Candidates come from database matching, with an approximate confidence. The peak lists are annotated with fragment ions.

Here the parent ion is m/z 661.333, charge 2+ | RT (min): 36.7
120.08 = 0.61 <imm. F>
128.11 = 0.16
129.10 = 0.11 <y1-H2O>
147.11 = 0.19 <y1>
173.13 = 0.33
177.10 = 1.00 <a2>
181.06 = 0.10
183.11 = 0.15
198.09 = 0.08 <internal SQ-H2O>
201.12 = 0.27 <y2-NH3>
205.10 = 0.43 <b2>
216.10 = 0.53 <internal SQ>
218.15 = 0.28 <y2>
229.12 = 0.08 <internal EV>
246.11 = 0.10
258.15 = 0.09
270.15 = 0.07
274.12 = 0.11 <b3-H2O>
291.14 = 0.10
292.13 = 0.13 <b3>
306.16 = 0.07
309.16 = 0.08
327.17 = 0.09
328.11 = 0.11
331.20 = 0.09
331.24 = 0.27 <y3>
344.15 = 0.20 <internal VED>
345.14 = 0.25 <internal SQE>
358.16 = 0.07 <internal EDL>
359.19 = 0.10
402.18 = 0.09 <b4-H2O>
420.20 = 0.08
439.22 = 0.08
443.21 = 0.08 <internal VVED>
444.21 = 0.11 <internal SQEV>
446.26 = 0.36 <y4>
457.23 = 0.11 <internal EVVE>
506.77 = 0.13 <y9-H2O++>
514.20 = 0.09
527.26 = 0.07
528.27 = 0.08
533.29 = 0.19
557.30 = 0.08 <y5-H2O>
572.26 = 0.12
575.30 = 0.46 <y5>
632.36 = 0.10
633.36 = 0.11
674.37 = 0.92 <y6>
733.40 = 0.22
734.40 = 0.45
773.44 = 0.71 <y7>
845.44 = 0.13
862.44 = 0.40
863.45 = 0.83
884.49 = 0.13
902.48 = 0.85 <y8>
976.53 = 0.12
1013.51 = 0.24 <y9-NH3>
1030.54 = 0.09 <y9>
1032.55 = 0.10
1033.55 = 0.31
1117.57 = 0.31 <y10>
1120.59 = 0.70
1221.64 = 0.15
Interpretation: GFSQEVVEDLAK
Conf.: 0.99
Other candidates: nothing close
Backbone bonds with an ion: 10 of 11; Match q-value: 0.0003; Order not fixed by the main ion series: G1-F2

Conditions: Proteolysis: trypsin. Fragmentation: HCD; instrument: Q Exactive HF.